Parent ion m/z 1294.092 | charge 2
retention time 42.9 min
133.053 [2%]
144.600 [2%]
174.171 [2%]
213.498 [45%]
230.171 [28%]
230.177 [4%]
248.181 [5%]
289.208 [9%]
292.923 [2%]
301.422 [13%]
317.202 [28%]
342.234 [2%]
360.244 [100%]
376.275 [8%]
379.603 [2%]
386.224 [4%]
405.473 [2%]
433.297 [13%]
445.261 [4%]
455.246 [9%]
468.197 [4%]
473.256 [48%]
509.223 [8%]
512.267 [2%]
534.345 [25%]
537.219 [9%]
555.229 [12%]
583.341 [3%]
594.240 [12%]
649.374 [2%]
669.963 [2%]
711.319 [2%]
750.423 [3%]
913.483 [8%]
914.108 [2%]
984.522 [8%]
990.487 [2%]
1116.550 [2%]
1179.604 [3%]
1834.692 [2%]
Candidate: [+229.1629]-SC[+47.9847]SGVM[+15.9949]EFSTSGHAYTDTGK[+229.1629]
Confidence: 0.85
Also possible: none in contention
Chemical formula: C101[13C]8H169N25[15N]2O41S2
Calculated monoisotopic mass: 2586.1620 Da
Organism: Mus musculus
Precursor neutral mass: 2586.169 Da
Stretches of unproven order: G4-V5, M6-H13
Ion assignments: 230.171 whole tag; 289.208 a1; 317.202 b1; 376.275 y1; 433.297 y2; 468.197 b2; 534.345 y3; 537.219 b3-H2O; 555.229 b3; 594.240 b4-H2O; 649.374 y4; 711.319 b5; 750.423 y5; 913.483 y6; 984.522 y7

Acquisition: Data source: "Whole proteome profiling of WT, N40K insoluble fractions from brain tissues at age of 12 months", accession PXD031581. Species of origin: Mus musculus. Experimental condition: run type: fraction series; material: hippocampus; time: 12 months of age; extract: RIPA-insoluble fraction (8 M urea, 2% SDS); tmt mix: wild type and N40K transgenic; fraction: 35. The enzyme used for digestion was trypsin. Instrument: Q Exactive HF, HCD.